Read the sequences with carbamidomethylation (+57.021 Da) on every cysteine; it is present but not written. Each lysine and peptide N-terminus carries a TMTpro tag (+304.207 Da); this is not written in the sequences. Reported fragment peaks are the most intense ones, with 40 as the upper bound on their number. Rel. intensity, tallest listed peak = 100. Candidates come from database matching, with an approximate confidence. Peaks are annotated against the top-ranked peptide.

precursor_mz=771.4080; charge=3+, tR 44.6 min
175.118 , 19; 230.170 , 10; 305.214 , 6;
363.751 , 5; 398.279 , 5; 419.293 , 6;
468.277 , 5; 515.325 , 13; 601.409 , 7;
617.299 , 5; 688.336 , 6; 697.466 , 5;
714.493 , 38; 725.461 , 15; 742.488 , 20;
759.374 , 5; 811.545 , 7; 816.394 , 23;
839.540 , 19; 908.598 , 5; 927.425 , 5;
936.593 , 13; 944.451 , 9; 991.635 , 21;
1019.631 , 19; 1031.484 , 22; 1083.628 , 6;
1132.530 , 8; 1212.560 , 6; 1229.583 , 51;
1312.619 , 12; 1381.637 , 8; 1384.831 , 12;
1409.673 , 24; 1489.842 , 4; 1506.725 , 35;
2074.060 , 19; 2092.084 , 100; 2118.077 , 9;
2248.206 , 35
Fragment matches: {"y1": 175.118, "y5": 617.299, "y6": 688.336, "y7": 759.374, "y8": 816.394, "y9": 944.451, "y10": 1031.484, "y11": 1132.530, "y12": 1229.583, "b4": 742.488, "b5": 839.540, "b6": 936.593, "b7": 1083.628, "y9-NH3": 927.425, "y12-NH3": 1212.560, "y13-CH4SO": 1312.619, "y14-CH4SO": 1409.673, "y15-CH4SO": 1506.725, "b2-NH3": 515.325, "b4-NH3": 725.461, "b7-CH4SO": 1019.631, "b12-CH4SO": 1489.842, "a3": 601.409, "a4": 714.493, "a5": 811.545, "a6": 908.598, "intact tag": 305.214}
Putative peptide: RAPLPPM(+15.99)PTSQGAAQGQER, very strong, 99%
PTMs: oxidation on M7
Elemental formula: C91[13C]7H163N29[15N]2O31S
Monoisotopic mass: 2311.2028 Da
Error: -0.3 ppm
Explained intensity: 63%
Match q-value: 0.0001
Order not fixed by the main ion series: R1-L4, Q15-E18

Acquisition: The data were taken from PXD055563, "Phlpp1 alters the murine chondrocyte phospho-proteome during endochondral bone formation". The sample originates from Mus musculus. Recorded for this sample: material: chondrocytes; extract: total protein (unenriched); fraction: 11. The protease here was trypsin. Instrument for these spectra: Orbitrap Fusion Lumos.